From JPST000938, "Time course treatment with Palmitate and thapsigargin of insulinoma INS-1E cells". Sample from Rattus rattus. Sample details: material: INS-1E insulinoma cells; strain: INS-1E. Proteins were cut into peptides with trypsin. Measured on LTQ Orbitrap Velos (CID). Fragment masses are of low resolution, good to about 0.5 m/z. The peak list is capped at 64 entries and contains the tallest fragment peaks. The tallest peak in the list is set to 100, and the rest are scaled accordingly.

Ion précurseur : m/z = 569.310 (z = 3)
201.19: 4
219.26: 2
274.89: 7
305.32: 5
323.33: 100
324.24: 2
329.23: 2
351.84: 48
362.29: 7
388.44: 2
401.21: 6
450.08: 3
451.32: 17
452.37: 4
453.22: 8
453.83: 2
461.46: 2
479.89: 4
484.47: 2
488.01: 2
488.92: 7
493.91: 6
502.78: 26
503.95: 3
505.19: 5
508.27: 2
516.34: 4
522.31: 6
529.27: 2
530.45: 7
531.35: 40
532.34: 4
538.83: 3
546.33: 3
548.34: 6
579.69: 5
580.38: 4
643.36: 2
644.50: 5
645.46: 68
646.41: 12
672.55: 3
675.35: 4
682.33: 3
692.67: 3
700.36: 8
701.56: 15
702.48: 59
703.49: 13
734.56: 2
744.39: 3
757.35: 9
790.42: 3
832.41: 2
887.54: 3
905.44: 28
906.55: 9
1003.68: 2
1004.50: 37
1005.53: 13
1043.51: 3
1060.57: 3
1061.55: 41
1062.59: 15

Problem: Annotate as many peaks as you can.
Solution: 451.32 y1 +K[iTRAQ8plex]; 548.34 y2 +P; 645.46 y3 +P; 323.33 y3²⁺; 702.48 y4 +G; 351.84 y4²⁺; 401.21 y5²⁺ +V; 516.34 y7²⁺ +DD; 362.29 b1 +[iTRAQ8plex]-G; 546.33 b3 +PS; 675.35 b4 +E; 790.42 b5 +D; 905.44 b6 +D; 453.22 b6²⁺; 1004.50 b7 +V; 502.78 b7²⁺; 1061.55 b8 +G; 531.35 b8²⁺; 1043.51 b8-H2O; 452.37 y1 isotope; 646.41 y3 isotope; 703.49 y4 isotope; 906.55 b6 isotope; 1005.53 b7 isotope; 1062.59 b8 isotope

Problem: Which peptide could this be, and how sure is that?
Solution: [iTRAQ8plex]-GPSEDDVGPPK[iTRAQ8plex], 99%

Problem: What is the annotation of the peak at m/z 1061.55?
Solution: Ion b8 is the peak at m/z 1061.55: the first 8 residues (GPSEDDVG), charge 1+.

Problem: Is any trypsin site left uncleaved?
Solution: Zero missed sites.

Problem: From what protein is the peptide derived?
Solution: Nucleolar RNA helicase 2 (Ddx21, Q3B8Q1, Rattus norvegicus), residues 62 to 72; number of other genes with the same peptide: 1.

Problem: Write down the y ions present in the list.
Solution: y1, y2, y3, y4, y5 and y7.